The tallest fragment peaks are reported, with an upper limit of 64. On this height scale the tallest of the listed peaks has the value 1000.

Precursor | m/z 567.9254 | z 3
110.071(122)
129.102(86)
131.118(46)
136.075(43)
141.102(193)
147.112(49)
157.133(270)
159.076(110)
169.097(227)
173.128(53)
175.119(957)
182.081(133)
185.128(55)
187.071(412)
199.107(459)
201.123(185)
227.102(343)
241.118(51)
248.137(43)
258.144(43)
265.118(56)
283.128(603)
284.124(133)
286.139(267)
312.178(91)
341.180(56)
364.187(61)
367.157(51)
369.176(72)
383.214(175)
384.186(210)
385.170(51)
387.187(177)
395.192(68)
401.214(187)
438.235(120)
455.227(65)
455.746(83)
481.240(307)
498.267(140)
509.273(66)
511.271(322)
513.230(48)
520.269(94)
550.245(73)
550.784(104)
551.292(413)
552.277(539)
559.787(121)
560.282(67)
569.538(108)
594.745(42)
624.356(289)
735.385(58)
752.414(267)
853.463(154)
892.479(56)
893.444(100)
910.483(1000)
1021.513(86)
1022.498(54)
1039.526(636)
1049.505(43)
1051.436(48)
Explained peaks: y1 = 147.11, y8 = 1051.44, y9++ = 594.75, b2 = 185.13, y1-H2O = 129.10, a2 = 157.13, H immonium = 110.07
Candidate peptides: {"AIETVHNLC(cam)C(cam)NENK": 0.90}
Elemental formula: C68H112N22O25S2 | Explained intensity: 6% | Bonds covered: 4 of 13 | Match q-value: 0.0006 | Species: Mus musculus | Neutral mass: 1700.754 Da | Residues whose order the peaks leave open: A1-I2, E3-V5, N7-N13

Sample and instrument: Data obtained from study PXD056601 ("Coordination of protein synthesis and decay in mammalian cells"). Material from Mus musculus was analysed. The study asks how changes in global protein synthesis rates alter protein degradation and dilution rates in mammalian cells. It combines live-cell imaging and modelling with label-free proteomics of mouse fibroblasts (NIH/3T3) and mouse embryonic stem cells (CGR8) treated with cycloheximide or DMSO vehicle. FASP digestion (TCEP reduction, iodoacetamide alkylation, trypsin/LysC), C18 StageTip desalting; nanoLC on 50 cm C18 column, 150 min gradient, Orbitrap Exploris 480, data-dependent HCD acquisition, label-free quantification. The proteins had been digested by trypsin. The mass spectrometer used was Orbitrap Exploris 480, with HCD as the fragmentation method.